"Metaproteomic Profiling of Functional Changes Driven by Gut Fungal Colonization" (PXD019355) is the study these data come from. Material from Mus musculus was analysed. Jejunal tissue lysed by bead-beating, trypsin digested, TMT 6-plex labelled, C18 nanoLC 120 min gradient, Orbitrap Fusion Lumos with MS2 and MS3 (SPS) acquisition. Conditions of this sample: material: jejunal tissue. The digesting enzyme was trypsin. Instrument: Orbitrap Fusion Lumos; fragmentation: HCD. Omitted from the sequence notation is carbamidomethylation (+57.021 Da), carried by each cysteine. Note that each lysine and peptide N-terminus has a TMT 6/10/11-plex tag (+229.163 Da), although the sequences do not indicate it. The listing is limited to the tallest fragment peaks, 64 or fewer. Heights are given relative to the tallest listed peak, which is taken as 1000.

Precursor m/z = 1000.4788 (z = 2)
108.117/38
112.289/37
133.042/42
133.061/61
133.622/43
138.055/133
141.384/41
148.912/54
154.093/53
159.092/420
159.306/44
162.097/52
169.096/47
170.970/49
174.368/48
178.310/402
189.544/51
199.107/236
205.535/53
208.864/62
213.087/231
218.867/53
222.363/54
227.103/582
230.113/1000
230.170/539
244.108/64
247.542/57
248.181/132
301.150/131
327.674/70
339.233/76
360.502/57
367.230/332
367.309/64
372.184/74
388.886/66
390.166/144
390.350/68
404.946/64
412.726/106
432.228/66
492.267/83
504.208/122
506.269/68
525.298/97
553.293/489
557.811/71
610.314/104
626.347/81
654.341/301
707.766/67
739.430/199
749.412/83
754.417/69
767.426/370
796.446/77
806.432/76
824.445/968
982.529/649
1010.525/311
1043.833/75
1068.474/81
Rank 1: HGETLGWPEYNWAPN [0.99]
PTMs: only the fixed ones
Chemical formula: C90[13C]4H127N22[15N]O26
Theoretical neutral mass: 1998.9427 Da
Error: +0.2 ppm
Share of listed intensity explained: 74%
Bond coverage: 9 of 14
Species: Mus musculus
Residues the ladder does not order: G2-E3, P8-W12
Fragment assignments: 133.061 (y1); 159.092 (imm(W)); 169.096 (internal AP); 199.107 (internal PE-CO); 213.087 (y2-NH3); 227.103 (internal PE); 230.113 (y2); 230.170 (whole tag); 244.108 (internal GW); 301.150 (y3); 339.233 (a1); 367.230 (b1); 390.166 (internal PEY); 504.208 (internal PEYN); 525.298 (a3); 553.293 (b3); 626.347 (a4); 654.341 (b4); 739.430 (a5); 749.412 (b5-H2O); 767.426 (b5); 796.446 (a6); 806.432 (b6-H2O); 824.445 (b6); 982.529 (a7); 1010.525 (b7)